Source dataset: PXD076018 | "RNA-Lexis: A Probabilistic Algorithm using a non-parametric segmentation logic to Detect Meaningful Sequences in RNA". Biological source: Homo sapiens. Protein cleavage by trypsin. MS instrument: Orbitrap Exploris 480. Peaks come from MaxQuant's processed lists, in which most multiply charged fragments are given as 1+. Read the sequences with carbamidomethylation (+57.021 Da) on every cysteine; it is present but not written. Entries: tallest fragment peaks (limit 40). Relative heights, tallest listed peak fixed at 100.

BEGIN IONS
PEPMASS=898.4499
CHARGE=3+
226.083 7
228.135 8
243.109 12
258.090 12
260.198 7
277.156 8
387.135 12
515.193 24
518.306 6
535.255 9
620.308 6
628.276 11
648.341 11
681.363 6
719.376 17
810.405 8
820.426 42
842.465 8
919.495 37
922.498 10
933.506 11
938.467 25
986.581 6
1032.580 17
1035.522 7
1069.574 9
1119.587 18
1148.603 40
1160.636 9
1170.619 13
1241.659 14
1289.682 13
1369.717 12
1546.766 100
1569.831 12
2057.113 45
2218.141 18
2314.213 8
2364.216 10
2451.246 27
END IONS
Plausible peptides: no peptide assigned
Observed mass: 2692.328 Da